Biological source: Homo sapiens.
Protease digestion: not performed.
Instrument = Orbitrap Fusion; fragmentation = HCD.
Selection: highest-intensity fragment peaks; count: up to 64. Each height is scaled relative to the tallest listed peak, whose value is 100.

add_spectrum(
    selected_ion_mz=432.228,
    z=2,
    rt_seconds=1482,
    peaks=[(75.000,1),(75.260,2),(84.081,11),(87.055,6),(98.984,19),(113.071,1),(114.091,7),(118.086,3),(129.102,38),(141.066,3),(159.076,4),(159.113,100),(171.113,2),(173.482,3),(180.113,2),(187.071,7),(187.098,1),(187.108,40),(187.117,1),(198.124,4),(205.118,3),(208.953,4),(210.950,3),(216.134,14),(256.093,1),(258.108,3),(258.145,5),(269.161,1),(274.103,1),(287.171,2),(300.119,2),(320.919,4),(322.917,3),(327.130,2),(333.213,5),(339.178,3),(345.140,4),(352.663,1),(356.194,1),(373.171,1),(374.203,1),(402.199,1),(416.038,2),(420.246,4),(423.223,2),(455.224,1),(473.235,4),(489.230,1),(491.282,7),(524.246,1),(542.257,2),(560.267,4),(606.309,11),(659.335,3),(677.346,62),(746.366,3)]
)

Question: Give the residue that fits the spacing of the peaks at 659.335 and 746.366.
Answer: A difference of 87.031 is observed; it matches serine (S), residue mass 87.032.

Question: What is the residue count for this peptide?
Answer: 9 residues long.

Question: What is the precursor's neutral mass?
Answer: 862.441 Da. Working: subtract the proton mass 1.00728 from the m/z, then multiply by 2.

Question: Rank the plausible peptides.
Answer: SVADASKSV
Estimated confidence: confident, 99%

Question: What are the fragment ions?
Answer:
mz,ion
159.113,a2+
677.346,y7+
187.108,b2+
216.134,internal SK
84.081,imm K-NH3
606.309,y6+
491.282,y5+
187.071,internal AD
333.213,y3+
258.145,b3+
420.246,y4+
345.140,internal ADAS
159.076,internal AS
198.124,internal SK-H2O
659.335,b7+
258.108,internal ADA
205.118,y2+
118.086,y1+
141.066,internal AS-H2O
746.366,b8+
339.178,y7++
423.223,precursor-H2O++
287.171,internal ASK
171.113,internal VA
402.199,internal DASK
373.171,b4+
374.203,internal ASKS
274.103,internal DAS
269.161,internal ASK-H2O
256.093,internal DAS-H2O

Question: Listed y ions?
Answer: y1, y2, y3, y4, y5, y6 and y7.

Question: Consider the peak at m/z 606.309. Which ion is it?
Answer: You are looking at y6+ at m/z 606.309, which corresponds to the last 6 residues (DASKSV), charge 1+.